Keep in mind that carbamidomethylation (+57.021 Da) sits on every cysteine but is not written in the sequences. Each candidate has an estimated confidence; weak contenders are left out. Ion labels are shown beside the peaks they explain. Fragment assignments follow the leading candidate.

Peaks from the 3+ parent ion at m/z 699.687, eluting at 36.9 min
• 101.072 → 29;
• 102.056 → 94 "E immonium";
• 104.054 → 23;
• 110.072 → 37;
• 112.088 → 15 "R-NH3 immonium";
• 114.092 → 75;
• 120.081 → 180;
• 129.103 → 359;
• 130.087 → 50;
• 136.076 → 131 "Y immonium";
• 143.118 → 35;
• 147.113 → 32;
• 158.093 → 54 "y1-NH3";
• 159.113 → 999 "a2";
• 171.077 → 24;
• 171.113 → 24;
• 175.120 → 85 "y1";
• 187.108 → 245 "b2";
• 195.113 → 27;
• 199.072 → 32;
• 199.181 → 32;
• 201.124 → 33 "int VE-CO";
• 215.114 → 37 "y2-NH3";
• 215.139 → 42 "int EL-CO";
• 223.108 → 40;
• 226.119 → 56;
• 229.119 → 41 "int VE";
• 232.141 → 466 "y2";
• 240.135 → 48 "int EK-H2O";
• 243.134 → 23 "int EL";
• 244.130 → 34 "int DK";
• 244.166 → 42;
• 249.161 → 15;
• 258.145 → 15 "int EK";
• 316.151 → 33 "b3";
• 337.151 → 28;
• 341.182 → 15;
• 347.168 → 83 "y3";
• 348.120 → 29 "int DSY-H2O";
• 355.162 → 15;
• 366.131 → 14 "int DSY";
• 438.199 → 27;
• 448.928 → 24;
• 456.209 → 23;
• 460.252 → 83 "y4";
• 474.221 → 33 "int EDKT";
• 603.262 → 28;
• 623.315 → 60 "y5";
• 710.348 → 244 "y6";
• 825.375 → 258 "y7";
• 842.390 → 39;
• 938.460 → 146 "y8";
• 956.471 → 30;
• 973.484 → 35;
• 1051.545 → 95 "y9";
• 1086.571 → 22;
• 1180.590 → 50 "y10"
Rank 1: SVEDKTEKELLDSYIDGR
Assignment confidence: very strong, 99%
Modified residues: none; Formula: C89H145N23O35; Calculated monoisotopic mass: 2096.0273 Da; Backbone bonds with an ion: 12 of 17; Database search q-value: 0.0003; Observed mass: 2096.039 Da; Order taken from the database: S1-V2, D4-K8

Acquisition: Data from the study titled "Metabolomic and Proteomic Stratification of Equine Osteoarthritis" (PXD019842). Derived from Equus caballus. Sample details: material: synovial fluid; extract: native (no depletion). Digestion protease: trypsin. The instrument in this experiment was Q Exactive.